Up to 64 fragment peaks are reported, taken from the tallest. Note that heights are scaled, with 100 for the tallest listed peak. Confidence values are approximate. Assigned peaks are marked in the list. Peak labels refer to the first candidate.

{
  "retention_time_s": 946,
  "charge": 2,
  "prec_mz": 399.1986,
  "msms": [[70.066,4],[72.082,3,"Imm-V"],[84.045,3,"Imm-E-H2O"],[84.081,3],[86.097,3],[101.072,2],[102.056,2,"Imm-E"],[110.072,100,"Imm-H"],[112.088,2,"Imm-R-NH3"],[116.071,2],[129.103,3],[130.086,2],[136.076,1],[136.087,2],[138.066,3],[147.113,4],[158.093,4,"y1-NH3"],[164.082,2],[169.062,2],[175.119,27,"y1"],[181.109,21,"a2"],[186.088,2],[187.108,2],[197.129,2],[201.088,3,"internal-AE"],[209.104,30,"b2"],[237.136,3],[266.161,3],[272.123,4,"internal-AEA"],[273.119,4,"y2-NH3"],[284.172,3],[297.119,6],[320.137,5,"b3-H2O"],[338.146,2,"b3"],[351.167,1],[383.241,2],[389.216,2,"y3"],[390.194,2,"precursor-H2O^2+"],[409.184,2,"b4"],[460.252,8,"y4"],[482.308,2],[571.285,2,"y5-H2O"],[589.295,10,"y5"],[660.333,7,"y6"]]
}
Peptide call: HAEAVDR - 0.99
PTMs: none
Monoisotopic mass: 796.3828 Da
Precursor mass error: -0.1 ppm
Intensity explained: 81%
Bond coverage: 5 of 6
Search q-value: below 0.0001
Precursor neutral mass: 796.383 Da
Order not fixed by the main ion series: V5-D6

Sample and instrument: The sample material stems from Drosophila melanogaster. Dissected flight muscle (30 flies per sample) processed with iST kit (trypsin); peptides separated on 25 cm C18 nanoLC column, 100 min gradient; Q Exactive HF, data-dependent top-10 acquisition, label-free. Sample details: material: flight muscle. The digesting enzyme was trypsin. Fragment spectra were generated by HCD and measured on Q Exactive HF.